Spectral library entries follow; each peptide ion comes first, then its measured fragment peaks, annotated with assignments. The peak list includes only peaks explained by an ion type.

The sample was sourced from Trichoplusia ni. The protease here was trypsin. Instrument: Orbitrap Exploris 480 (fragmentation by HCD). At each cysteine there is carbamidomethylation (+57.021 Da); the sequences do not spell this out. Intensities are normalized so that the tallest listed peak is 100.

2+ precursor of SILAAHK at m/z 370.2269
peak 129.103 2 y1-H2O
peak 130.087 1 y1-NH3
peak 147.114 2 y1
peak 173.130 100 a2
peak 181.110 2 internal AH-CO
peak 185.130 1 internal LA
peak 201.125 15 b2
peak 209.105 6 internal AH
peak 266.163 7 y2-H2O
peak 270.170 2 y5^2
peak 280.142 5 internal AAH
peak 284.174 15 y2
peak 314.209 1 b3
peak 337.201 1 y3-H2O
peak 355.211 8 y3
peak 393.227 9 internal LAAH
peak 408.239 1 y4-H2O
peak 426.249 15 y4
peak 539.334 41 y5
Estimated probability: 0.98